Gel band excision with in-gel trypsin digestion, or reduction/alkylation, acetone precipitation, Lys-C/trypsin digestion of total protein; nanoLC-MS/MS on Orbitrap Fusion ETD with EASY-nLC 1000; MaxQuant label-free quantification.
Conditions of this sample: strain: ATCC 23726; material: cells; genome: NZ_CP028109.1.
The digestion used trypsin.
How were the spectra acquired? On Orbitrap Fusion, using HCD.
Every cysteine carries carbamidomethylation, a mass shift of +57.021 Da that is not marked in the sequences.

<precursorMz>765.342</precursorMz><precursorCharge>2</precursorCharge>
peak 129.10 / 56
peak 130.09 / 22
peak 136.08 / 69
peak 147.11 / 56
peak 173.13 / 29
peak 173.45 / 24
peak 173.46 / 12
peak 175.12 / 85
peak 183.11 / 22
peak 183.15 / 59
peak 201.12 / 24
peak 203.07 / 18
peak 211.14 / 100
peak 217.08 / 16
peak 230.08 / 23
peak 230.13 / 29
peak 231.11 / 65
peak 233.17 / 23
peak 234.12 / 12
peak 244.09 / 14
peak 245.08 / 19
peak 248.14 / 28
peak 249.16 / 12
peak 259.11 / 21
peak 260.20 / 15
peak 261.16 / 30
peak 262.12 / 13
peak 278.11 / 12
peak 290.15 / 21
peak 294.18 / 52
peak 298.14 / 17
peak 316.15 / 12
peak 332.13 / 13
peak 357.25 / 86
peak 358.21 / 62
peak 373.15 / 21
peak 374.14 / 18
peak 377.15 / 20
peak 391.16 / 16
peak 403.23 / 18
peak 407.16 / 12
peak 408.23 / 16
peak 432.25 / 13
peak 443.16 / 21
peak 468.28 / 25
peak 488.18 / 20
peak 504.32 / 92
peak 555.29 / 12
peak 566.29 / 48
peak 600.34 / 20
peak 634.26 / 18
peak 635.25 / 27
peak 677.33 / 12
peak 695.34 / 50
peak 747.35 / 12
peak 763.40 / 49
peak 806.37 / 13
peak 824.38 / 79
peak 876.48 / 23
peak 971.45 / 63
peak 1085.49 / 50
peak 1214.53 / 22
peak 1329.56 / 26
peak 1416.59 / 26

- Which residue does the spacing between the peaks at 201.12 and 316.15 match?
  The interval measures 115.03 and matches aspartate (D), residue mass 115.03.

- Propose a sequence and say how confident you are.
  LSDENFEEYLDR - confident

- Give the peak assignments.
  m/z 136.08: imm Y
m/z 173.13: a2
m/z 175.12: y1
m/z 183.11: b2-H2O
m/z 201.12: b2
m/z 290.15: y2
m/z 298.14: b3-H2O
m/z 316.15: b3
m/z 403.23: y3
m/z 566.29: y4
m/z 677.33: y5-H2O
m/z 695.34: y5
m/z 806.37: y6-H2O
m/z 824.38: y6
m/z 971.45: y7
m/z 1085.49: y8
m/z 1214.53: y9
m/z 1329.56: y10
m/z 1416.59: y11
Another precursor seems to contribute: QFDNFIYNEPIK, charge 2, m/z 764.38; its peaks: y1 147.11, y2 260.20, y3 357.25, b3 391.16, y5 600.34, y6 763.40, y7 876.48